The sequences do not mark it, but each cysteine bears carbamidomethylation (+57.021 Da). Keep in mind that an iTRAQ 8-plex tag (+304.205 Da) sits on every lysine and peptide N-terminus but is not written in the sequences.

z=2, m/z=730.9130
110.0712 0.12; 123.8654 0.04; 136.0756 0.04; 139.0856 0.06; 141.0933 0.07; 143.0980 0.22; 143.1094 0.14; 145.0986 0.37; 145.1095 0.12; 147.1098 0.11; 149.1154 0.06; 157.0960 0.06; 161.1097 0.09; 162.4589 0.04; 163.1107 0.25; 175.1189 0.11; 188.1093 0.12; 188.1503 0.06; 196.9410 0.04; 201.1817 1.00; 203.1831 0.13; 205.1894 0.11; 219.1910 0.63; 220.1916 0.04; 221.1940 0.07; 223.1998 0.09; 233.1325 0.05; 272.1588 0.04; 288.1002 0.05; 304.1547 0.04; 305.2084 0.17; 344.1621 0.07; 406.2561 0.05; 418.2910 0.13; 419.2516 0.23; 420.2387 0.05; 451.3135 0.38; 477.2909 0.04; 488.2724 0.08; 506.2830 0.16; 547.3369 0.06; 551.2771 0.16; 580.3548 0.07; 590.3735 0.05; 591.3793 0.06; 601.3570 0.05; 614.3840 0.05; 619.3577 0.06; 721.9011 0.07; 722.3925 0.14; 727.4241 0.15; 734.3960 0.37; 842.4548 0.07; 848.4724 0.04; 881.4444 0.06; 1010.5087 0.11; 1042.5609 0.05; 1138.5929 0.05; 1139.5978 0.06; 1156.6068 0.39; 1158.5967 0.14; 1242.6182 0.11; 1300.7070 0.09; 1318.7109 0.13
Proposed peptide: NSLDFEK (0.99)
PTMs: only the fixed ones; Share of listed intensity explained: 25%; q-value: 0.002; Measured neutral mass: 1459.811 Da; Order taken from the database: none
Fragment assignments: y1 at 451.31; y2 at 580.35; y3 at 727.42; y4 at 842.45; y6 at 1042.56; b1 at 419.25; b2 at 506.28; b4 at 734.40; b6 at 1010.51; b2-H2O at 488.27; b3-H2O at 601.36; p-H2O²⁺ at 721.90; p-NH3²⁺ at 722.39; whole tag at 305.21

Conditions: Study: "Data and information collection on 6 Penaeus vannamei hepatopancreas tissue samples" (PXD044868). The origin of the sample is Penaeus vannamei. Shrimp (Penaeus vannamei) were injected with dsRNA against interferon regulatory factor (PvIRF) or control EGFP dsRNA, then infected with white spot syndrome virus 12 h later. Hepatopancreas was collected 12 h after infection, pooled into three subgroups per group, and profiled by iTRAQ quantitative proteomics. Recorded for this sample: material: hepatopancreas; treatment: white spot syndrome virus infection; time: 12 h post infection. The peptides come from proteins digested with trypsin. The peptides were measured on Q Exactive HF.